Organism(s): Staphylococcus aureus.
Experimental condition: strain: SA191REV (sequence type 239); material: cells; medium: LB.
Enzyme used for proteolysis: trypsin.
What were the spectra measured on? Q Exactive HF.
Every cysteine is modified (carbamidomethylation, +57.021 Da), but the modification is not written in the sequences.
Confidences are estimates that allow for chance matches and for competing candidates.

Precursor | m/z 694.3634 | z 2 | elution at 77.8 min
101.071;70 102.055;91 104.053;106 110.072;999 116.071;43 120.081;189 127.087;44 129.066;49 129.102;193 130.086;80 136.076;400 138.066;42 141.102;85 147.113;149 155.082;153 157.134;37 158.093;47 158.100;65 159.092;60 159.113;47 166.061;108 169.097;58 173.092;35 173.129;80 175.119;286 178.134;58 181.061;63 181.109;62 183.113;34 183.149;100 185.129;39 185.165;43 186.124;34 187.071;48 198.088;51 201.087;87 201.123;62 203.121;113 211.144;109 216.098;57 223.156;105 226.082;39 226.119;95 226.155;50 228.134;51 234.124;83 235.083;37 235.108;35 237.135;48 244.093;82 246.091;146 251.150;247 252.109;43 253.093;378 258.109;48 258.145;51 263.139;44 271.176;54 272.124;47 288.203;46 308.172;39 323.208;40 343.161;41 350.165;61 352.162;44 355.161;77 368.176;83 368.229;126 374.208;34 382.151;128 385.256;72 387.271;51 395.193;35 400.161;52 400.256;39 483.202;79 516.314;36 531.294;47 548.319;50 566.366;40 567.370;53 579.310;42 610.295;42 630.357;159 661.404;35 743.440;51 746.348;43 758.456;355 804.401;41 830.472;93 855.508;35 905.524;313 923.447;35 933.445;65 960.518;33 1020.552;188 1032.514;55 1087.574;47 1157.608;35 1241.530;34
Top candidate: MVHDFPIYPIR, probability 0.99
Elemental formula: C66H98N16O15S
Theoretical neutral mass: 1386.7118 Da
Matched intensity: 50%
Measured neutral mass: 1386.712 Da
Explained peaks: immonium M at 104.053; immonium H at 110.072; immonium F at 120.081; immonium Y at 136.076; y_1-NH3 at 158.093; y_1 at 175.119; int PI-CO at 183.149; a_2 at 203.121; int PI at 211.144; int VH at 237.135; int HD at 253.093; y_2-NH3 at 271.176; y_2 at 288.203; b_3-H2O at 350.165; int VHD at 352.162; b_6-H2O^2+ at 355.161; b_3 at 368.176; y_3-NH3 at 368.229; int PIY at 374.208; y_3 at 385.256; int HDF at 400.161; b_4 at 483.202; y_4-NH3 at 531.294; y_4 at 548.319; y_9^2+ at 579.310; y_5 at 661.404; y_6 at 758.456; y_7 at 905.524; y_8 at 1020.552; y_9 at 1157.608
Apparently also in the isolation window: LHGQSSIGVGGHMNDVPGAESINEVLR (4+, m/z 694.10): b_2 at 251.150; b_3 at 308.172; y_3 at 387.271; y_4 at 516.314; b_6 at 610.295; y_5 at 630.357; y_6 at 743.440; y_7 at 830.472; y_10 at 1087.574